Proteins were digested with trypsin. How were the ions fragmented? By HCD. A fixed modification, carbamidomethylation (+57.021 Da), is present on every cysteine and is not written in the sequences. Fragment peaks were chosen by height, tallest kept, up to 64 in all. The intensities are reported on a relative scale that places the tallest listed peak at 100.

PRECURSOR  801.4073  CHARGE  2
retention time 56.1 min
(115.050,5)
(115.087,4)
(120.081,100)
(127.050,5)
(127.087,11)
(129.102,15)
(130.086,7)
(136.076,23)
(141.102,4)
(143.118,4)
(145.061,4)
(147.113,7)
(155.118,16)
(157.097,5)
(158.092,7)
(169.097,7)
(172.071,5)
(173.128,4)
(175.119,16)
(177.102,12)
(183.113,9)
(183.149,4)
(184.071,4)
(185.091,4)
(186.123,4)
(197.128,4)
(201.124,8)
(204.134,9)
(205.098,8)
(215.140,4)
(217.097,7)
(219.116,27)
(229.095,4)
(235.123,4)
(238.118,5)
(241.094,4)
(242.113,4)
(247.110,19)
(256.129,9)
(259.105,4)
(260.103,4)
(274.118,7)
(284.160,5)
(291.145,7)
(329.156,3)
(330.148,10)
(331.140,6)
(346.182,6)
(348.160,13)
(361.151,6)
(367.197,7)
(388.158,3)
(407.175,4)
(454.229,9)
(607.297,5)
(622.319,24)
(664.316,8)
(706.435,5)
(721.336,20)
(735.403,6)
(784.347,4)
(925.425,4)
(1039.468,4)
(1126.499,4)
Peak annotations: 147.11 (y1 +K) | 204.13 (y2 +G) | 367.20 (y3 +Y) | 454.23 (y4 +S) | 622.32 (y6 +PA) | 735.40 (y7 +L) | 247.11 (b2 +M[+15.9949]V) | 348.16 (b3 +T) | 129.10 (y1-18) | 130.09 (y1-17) | 186.12 (y2-18) | 183.11 (b2-64) | 284.16 (b3-64) | 330.15 (b3-18) | 219.12 (a2) | 141.10 (int(PA-28)) | 169.10 (int(PA)) | 173.13 (int(VT-28)) | 201.12 (int(VT)) | 238.12 (int(PAS-18)) | 256.13 (int(PAS)) | 361.15 (int(TMQ)) | 407.18 (int(MQF)) | 120.08 (immonium F) | 136.08 (immonium Y)
Putative IDs: {"M[+15.9949]VTMQFILPASYGK": "99%"}
Modified residues: oxidation on M1 | Elemental formula: C73H116N16O20S2 | Precursor error: +0.5 ppm | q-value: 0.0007 | Neutral mass: 1600.800 Da | Order not shown by the fragments: M1-V2, M4-I7, P9-A10
Likely also present: GGGFGGGSSFGGGSGFSGGGFGGGGFGGGR (3+, m/z 800.34): 115.05 (b2) | 172.07 (b3) | 175.12 (y1) | 346.18 (y4) | 607.30 (y7) | 664.32 (y8) | 721.34 (y9) | 925.43 (y11) | 1039.47 (y13) | 1126.50 (y14)